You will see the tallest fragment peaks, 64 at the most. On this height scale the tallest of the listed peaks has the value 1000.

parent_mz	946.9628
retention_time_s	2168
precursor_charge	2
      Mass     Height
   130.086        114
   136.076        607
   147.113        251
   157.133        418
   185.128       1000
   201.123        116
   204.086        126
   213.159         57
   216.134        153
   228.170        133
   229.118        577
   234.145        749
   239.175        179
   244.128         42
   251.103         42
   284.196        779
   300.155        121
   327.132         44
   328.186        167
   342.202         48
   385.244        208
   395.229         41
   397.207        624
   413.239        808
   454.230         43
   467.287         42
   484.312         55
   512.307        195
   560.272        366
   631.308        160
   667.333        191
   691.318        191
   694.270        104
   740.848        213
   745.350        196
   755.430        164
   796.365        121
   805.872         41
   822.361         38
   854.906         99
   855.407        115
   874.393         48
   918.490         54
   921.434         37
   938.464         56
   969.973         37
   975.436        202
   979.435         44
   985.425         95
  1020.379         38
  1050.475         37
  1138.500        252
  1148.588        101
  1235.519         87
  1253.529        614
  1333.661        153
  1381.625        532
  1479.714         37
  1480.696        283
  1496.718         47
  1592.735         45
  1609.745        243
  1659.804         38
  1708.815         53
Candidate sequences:
#1 ALVEVKDYTENAYYSK	99%
Modifications: none; Chemical formula: C86H129N19O29; Calculated mass: 1891.9204 Da; Precursor error: -4.9 ppm; Share of listed intensity explained: 91%; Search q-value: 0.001; Peptide ends: one end was not made by the enzyme
Fragment matches: b2 at 185.128, b4 at 413.239, b3 at 284.196, y2 at 234.145, y3 at 397.207, y10 at 1253.529, Y immonium at 136.076, int VE at 229.118, y11 at 1381.625, a2 at 157.133, y4 at 560.272, y12 at 1480.696, y9 at 1138.500, y1 at 147.113, y13 at 1609.745, y12^2 at 740.848, a4 at 385.244, y8 at 975.436, y6 at 745.350, b5 at 512.307, y11^2 at 691.318, b12^2 at 667.333, int VEV at 328.186, b7 at 755.430, y5 at 631.308, b12 at 1333.661, y2-H2O at 216.134, int VK at 228.170, y13-H2O^2 at 796.365, int VE-CO at 201.123, y14^2 M+1 at 855.407, y1-NH3 at 130.086, b10 at 1148.588, y14^2 at 854.906, y10-H2O at 1235.519, int LV at 213.159, a5 at 484.312, b8 at 918.490, y14 at 1708.815, int LVE at 342.202, y7 at 874.393, b13 at 1496.718, int YY at 327.132, int KD at 244.128, int YS at 251.103, b4-H2O at 395.229

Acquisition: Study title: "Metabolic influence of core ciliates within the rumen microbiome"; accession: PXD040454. Material from Capra hircus was analysed. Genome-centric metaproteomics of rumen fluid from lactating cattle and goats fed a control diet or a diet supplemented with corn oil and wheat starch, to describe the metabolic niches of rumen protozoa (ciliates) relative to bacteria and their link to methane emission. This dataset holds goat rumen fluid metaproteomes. Rumen fluid bead-beaten in SDS/DTT lysis buffer, short SDS-PAGE clean-up, in-gel trypsin digestion, C18 ZipTip; nano-LC-MS/MS on Q Exactive HF, label-free quantification (FragPipe/MSFragger, IonQuant). Digestion of the proteins employed trypsin. Spectra were acquired on Q Exactive HF.